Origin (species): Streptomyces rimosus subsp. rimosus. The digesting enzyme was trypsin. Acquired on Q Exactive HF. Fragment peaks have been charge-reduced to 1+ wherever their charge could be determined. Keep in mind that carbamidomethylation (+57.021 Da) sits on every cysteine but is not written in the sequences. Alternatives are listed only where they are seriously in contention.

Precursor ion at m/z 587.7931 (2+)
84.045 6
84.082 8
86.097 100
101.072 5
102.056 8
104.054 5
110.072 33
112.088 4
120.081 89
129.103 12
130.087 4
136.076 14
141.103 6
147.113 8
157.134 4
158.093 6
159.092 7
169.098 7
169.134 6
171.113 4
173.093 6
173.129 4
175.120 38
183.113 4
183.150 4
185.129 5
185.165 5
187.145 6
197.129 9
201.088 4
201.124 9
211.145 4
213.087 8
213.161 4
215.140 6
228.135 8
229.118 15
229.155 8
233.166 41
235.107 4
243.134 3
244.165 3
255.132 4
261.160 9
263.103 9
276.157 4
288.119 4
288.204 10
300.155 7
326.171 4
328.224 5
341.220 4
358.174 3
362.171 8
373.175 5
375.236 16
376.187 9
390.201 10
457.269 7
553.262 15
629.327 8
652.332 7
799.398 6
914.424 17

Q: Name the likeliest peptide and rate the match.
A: FLDFVYNEK
Match probability: 99%
Other possibilities: -

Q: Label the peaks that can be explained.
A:
  84.045 Imm-E-H2O
  84.082 Imm-K-NH3
  86.097 Imm-L/I
  102.056 Imm-E
  120.081 Imm-F
  129.103 y(1)-H2O
  130.087 y(1)-NH3
  136.076 Imm-Y
  147.113 y(1)
  201.124 int(LD-CO)
  229.118 int(LD)
  233.166 a(2)
  235.107 int(DF-CO)
  261.160 b(2)
  263.103 int(DF)
  276.157 y(2)
  358.174 b(3)-H2O
  362.171 int(DFV)
  373.175 y(3)-NH3
  376.187 b(3)
  390.201 y(3)
  553.262 y(4)
  652.332 y(5)
  799.398 y(6)
  914.424 y(7)

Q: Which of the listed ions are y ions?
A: y1, y2, y3, y4, y5, y6 and y7.